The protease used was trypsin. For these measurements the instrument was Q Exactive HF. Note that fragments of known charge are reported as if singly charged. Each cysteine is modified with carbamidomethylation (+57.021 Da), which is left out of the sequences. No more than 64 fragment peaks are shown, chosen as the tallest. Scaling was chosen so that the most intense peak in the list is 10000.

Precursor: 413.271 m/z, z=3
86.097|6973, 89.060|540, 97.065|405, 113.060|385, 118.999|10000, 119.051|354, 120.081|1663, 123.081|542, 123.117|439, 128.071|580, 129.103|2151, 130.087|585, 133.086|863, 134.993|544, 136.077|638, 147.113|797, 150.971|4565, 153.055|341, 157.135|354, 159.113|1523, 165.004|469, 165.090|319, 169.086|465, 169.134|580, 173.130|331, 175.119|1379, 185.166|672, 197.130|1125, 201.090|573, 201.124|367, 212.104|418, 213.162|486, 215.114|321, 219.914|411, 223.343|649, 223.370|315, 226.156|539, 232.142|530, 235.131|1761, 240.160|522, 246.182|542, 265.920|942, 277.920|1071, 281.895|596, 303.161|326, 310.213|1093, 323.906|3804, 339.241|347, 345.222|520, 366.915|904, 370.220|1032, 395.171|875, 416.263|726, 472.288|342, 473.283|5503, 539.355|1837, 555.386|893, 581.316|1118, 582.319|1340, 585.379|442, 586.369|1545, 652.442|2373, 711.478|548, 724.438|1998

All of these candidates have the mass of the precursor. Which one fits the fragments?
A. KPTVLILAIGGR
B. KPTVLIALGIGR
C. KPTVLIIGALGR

Choose C, KPTVLIIGALGR. Counting the matched b and y ions gives 7 for A, 7 for B and 9 for C.

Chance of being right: 99%
Annotation: y1 = 175.119 | y2 = 232.142 | y3 = 345.222 | y4 = 416.263 | y5 = 473.283 | y6 = 586.369 | b2 = 226.156 | b5 = 539.355 | b6 = 652.442 | y2-17 = 215.114 | imm. L/I = 86.097